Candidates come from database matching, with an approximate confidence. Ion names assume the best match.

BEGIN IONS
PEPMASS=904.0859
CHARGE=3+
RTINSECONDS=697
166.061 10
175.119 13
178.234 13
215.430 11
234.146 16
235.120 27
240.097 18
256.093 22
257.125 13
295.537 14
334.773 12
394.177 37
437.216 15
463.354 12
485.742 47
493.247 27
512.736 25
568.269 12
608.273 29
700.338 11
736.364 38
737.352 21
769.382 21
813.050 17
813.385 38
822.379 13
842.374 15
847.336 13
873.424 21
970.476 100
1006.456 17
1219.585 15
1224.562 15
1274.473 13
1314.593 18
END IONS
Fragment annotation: 234.146 [y2 +SK], 394.177 [y3 +C(cam)], 493.247 [y4 +V], 608.273 [y5 +D], 736.364 [y6 +K], 873.424 [y7 +H], 437.216 [y7(2+)], 970.476 [y8 +P], 485.742 [y8(2+)], 1314.593 [y11 +TQD], 813.050 [y21(3+)], 813.385 [b15(2+)], 256.093 [b3-H2O], 235.120 [int(PH)]
Interpretation: GSEPSTEHSQKEVTQDPHKDVC(cam)SK
Match confidence: good
Calculated mass: 2709.2300 Da; Matched intensity: 60%; Bonds covered: 10 of 23; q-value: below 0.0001; Protein: Ankyrin-2 (Ank2, Q8C8R3); Location: 2262-2285; Taxon: Mus musculus; Observed mass: 2709.236 Da

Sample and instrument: Material from Mus musculus was analysed. Experimental condition: strain: C57; material: sensorimotor cortex homogenate; treatment: monomeric alpha-synuclein (control); time: 3 months post-injection; extract: phosphopeptide enrichment (PolyMAC). Digestion of the proteins employed trypsin. Acquired on Orbitrap Fusion Lumos with HCD.